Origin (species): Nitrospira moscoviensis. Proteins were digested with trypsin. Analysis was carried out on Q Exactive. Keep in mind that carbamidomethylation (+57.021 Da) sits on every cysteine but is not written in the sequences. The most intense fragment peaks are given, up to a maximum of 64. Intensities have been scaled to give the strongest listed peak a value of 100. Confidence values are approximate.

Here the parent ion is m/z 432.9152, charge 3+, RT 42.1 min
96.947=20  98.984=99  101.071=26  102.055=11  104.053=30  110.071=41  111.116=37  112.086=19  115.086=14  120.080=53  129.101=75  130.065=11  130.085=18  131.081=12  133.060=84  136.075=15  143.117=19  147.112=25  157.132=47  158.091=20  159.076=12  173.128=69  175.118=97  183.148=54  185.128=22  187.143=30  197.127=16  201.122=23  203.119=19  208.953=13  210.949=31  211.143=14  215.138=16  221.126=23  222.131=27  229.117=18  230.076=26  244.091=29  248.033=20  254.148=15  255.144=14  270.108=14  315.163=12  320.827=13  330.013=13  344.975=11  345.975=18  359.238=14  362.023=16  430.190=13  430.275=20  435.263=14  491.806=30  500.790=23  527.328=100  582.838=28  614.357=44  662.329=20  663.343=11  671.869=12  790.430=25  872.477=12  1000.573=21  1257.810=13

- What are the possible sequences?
  DQALRVPSAALR
ID confidence: near certain

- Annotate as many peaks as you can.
  immonium Q (101.071) | immonium R-NH3 (112.086) | y1-NH3 (158.091) | y1 (175.118) | b2 (244.091) | y3 (359.238) | y4 (430.275) | y8^2 (435.263) | y9^2 (491.806) | y10^2 (527.328) | y11-NH3^2 (582.838) | y6 (614.357)

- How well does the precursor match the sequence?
  The mass error is -5.6 ppm, as the calculated m/z is 432.9176.

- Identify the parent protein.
  Putative Efflux transporter, RND family, MFP subunit, Macrolide-specific efflux protein (macA, A0A0K2G941), residues 302 to 313.

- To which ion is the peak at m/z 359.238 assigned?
  The peak at m/z 359.238 comes from y3, that is, the last 3 residues (ALR), charge 1+.

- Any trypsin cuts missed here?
  1 missed, following R5.